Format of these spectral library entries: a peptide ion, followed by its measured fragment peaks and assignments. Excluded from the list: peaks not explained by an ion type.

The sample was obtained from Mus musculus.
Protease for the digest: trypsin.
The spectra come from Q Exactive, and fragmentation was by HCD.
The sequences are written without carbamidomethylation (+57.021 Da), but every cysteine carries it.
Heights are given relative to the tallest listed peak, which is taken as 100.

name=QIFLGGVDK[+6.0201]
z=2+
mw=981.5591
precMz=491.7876
|Product m/z|RA|Annotation|
|:---|:---|:---|
|72.081|24.21|imm. V|
|84.045|12.46|imm. Q-NH3|
|86.097|100.00|imm. L/I|
|88.040|5.95|imm. D|
|101.071|11.92|a1+|
|120.081|84.10|imm. F|
|135.122|18.26|y1-H2O+|
|136.106|10.22|y1-NH3+|
|153.133|20.85|y1+|
|171.113|9.04|int(LG)|
|214.154|40.61|a2+|
|224.139|18.33|b2-H2O+|
|233.165|14.44|int(IF-CO)|
|242.150|6.97|b2+|
|250.147|3.86|y2-H2O+|
|261.160|7.65|int(IF)|
|268.159|28.22|y2+|
|329.144|6.91|int(GGVD)|
|371.208|3.84|b3-H2O+|
|424.251|6.74|y4+|
|481.270|57.82|y5+|
|482.783|28.44|p-H2O++|
|594.353|26.08|y6+|
|598.330|8.23|b6-H2O+|
|741.421|42.75|y7+|
Estimated confidence: 99%

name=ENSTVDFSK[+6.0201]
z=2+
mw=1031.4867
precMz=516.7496
|Product m/z|RA|Annotation|
|:---|:---|:---|
|72.081|14.84|imm. V|
|84.045|54.88|imm. E-H2O|
|102.055|39.31|a1+|
|135.122|19.81|y1-H2O+|
|136.106|14.89|y1-NH3+|
|153.133|41.21|y1+|
|226.083|56.49|b2-H2O+|
|240.164|55.47|y2+|
|313.114|13.68|b3-H2O+|
|316.151|13.75|int(TVD)|
|387.235|69.92|y3+|
|502.262|100.00|y4+|
|601.328|78.76|y5+|
|702.374|39.99|y6+|
|789.395|46.92|y7+|
Estimated confidence: 99%